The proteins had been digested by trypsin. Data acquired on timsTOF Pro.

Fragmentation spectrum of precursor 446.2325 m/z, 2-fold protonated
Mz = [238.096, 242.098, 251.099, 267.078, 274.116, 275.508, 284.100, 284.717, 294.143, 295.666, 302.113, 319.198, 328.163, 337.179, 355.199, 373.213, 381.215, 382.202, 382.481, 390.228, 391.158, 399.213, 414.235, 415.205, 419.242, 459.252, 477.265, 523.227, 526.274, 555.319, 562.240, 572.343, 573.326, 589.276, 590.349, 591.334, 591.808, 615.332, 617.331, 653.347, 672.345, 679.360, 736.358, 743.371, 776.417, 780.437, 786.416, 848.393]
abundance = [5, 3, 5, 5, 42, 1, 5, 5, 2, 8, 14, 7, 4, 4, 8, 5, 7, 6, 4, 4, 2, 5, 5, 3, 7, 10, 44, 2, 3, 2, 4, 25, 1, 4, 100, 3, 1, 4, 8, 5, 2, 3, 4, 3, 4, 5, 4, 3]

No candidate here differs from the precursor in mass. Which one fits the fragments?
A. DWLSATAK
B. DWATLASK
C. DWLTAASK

A, peptide DWLSATAK.

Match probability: 0.99
Ion assignments:
274.12  a2
284.10  b2-H2O
302.11  b2
319.20  y3
373.21  y4-NH3
390.23  y4
415.21  b3
459.25  y5-H2O
477.27  y5
572.34  y6-H2O
573.33  y6-NH3
590.35  y6
776.42  y7